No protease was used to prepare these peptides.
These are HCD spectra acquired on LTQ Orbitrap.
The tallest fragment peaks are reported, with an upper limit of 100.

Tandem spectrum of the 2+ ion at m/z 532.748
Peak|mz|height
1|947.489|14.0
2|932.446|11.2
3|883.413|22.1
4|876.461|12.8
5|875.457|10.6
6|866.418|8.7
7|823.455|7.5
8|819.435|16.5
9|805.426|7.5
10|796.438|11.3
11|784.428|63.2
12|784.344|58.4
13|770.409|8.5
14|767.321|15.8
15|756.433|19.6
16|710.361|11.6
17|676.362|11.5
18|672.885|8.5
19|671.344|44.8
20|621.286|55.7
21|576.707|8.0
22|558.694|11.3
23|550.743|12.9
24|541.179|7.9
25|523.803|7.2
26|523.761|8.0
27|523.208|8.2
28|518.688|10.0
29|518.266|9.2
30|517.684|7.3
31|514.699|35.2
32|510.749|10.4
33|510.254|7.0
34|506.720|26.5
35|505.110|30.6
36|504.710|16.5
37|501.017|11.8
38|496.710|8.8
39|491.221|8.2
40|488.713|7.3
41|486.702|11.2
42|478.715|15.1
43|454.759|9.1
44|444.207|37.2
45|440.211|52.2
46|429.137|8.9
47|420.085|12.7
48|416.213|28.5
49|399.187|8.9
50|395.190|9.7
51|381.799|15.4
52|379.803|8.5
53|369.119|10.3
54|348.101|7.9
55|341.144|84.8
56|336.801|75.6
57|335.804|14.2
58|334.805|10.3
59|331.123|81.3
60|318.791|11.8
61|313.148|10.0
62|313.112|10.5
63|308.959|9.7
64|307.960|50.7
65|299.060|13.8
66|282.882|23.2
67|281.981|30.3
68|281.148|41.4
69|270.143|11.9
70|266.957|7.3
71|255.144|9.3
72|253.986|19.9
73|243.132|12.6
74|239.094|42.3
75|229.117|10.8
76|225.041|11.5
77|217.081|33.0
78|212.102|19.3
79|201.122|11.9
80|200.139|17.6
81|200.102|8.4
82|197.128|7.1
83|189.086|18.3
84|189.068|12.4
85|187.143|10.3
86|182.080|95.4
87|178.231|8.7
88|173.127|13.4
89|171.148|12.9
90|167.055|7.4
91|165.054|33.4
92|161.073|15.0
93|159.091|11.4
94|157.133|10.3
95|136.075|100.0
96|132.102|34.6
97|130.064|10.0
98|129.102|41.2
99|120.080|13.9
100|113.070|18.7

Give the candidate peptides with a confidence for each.
SENIPNEVY
Match probability: 99%
Alternatives: none found

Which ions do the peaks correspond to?
  136.075 immonium Y
  182.080 y1
  189.086 a2
  217.081 b2
  281.148 y2
  313.112 b3-H2O
  331.123 b3
  341.144 int PNE
  416.213 a4
  440.211 int PNEV
  444.207 b4
  621.286 y5
  767.321 b7-NH3
  784.344 b7
  883.413 b8

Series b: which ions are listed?
b2, b3, b4, b7 and b8.

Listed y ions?
y1, y2 and y5.

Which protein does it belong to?
Pantetheinase (VNN1, O95497), residues 370 to 378.

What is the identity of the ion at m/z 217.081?
The ion at m/z 217.081 is b2, corresponding to the first 2 residues (SE), charge 1+.